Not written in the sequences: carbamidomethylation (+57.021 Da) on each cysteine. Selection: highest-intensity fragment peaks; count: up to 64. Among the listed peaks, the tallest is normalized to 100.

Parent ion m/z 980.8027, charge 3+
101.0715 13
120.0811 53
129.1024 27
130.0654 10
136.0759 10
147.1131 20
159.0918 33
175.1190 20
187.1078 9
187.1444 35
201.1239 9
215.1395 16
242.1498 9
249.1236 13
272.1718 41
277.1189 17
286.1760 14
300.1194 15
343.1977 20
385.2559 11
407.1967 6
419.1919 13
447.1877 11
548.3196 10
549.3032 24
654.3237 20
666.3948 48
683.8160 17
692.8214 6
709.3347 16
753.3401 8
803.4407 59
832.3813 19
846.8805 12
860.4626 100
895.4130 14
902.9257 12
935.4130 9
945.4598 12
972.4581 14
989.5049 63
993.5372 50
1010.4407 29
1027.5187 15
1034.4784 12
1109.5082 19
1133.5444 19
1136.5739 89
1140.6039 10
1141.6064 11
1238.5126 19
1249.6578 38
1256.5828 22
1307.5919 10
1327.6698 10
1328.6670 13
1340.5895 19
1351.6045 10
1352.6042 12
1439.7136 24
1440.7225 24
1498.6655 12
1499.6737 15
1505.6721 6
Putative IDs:
- FEDKDGDKVVAGDEWLFEGPGTYIPR (99%)
PTMs: none
Chemical formula: C134H194N32O43
Backbone bonds with an ion: 14 of 25
Order not shown by the fragments: F1-E2, D3-K8, A11-E14, P20-T22
Assignments: y8 at 860.4626; y10 at 1136.5739; y9 at 989.5049; y7 at 803.4407; immonium F at 120.0811; y2 at 272.1718; y11 at 1249.6578; immonium W at 159.0918; y1 at 175.1190; internal-DKV at 343.1977; b10 at 1133.5444; b20-17(2+) at 1109.5082; b2 at 277.1189; internal-PGTY at 419.1919; a2 at 249.1236; b16(2+) at 902.9257; b9 at 1034.4784; y17-17(2+) at 945.4598; y3 at 385.2559; immonium Y at 136.0759; y4 at 548.3196; b8 at 935.4130; b14(2+) at 753.3401; b14 at 1505.6721

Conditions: Sample source (organism): Homo sapiens. Recorded for this sample: material: kidney tissue; method: LC-MS/MS, Q Exactive HF. Note that fragmentation was by HCD.